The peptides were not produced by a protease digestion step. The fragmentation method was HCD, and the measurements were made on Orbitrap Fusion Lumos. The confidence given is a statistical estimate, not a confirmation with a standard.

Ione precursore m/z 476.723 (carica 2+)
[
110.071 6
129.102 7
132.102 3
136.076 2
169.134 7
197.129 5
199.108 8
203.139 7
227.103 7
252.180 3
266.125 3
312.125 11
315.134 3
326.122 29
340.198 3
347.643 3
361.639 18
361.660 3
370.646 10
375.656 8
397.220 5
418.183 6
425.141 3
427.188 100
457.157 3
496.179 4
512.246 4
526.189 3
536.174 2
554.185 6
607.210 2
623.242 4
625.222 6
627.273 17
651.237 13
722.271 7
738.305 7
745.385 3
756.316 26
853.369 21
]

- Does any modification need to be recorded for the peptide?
  None.

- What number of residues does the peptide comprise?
  It contains 9 residues.

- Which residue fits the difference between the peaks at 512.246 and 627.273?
  The gap is 115.027, which matches aspartate (D), residue mass 115.027.

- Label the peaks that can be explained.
  y1 132.102; y2 203.139; y3 340.198; y4 397.220; y5 512.246; y6 627.273; y7 756.316; y8 853.369; y8^2+ 427.188; b2 197.129; b7^2+ 375.656; y7-H2O 738.305; y8-H2O^2+ 418.183; a2 169.134; int. PE-CO 199.108; int. PE 227.103; int. GHA 266.125; int. DDGH 425.141; int. PEDD 457.157; int. PEDDGH 651.237; imm(H) 110.071

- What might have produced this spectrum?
  VPEDDGHAL
Confidence in the match: secure